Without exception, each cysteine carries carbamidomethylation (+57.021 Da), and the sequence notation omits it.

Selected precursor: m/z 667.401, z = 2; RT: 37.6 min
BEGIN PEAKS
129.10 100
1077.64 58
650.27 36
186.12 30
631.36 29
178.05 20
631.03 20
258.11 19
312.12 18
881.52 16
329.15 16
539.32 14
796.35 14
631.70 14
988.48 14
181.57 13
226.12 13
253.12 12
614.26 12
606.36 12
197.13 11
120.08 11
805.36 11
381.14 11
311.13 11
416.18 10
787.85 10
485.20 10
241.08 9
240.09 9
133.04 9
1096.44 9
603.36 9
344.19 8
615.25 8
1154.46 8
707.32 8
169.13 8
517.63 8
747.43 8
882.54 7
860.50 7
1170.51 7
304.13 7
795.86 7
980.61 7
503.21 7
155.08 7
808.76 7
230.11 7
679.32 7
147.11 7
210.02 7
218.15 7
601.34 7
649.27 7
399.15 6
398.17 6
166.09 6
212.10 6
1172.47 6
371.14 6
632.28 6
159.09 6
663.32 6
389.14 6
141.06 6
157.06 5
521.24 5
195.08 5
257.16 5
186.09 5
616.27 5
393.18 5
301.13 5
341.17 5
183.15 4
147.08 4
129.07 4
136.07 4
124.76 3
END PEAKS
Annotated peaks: 120.08 immonium F, 129.07 b2, 129.10 y1-H2O, 147.11 y1, 218.15 y2, 257.16 b3, 539.32 y9++, 606.36 y5, 881.52 y7, 1077.64 y9
Top candidate: AGKPVFKFQLAK (high)
Theoretical neutral mass: 1332.7918 Da
Matched intensity: 26%
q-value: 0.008
Species: Homo sapiens

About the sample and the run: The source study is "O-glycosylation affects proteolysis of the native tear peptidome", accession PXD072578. The material is from Homo sapiens. Experimental condition: material: tear fluid; extract: endogenous peptides (10 kDa filtrate). Proteolytic digestion was not part of the sample preparation. Recorded with HCD fragmentation (instrument: Orbitrap Eclipse).